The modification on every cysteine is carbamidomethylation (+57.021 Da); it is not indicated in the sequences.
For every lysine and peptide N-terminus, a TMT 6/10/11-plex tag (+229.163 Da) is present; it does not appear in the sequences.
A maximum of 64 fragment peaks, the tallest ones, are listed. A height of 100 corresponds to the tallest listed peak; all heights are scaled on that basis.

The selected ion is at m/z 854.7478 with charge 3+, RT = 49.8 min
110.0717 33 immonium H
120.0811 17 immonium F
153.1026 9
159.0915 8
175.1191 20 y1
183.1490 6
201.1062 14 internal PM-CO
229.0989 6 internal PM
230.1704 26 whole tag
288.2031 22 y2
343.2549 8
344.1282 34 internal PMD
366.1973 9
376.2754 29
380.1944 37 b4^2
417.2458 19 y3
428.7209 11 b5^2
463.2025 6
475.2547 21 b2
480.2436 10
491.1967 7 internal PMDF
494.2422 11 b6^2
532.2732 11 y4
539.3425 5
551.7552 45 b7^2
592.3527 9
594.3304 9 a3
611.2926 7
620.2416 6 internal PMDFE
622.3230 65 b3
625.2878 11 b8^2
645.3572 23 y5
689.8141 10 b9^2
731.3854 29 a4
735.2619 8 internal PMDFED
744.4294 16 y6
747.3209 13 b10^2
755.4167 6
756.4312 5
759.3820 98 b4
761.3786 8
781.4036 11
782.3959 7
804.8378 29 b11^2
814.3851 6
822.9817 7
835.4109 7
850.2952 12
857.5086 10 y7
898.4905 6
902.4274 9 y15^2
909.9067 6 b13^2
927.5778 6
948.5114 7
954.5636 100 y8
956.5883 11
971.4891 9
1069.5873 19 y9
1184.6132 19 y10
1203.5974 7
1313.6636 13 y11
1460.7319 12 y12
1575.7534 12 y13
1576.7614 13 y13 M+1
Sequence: NMFHPMDFEDDPLVLN(deam)EIR
Probability correct: 99%
Modified residues: deamidation on N16
Calculated mass: 2561.2133 Da
Error: +3.2 ppm
Share of listed intensity explained: 80%
Backbone bonds with an ion: 17 of 18
Protein match: 17S U2 SnRNP complex component HTATSF1 (Htatsf1, A6KSQ2)
Position in protein: 270-288
Organism: Rattus norvegicus
Observed mass: 2561.222 Da
Residues whose order the peaks leave open: N1-M2

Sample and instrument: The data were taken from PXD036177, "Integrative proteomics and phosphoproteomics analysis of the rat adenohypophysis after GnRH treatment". Taxon: Rattus norvegicus. The protease used was trypsin. Fragment spectra were generated by HCD and measured on Q Exactive HF.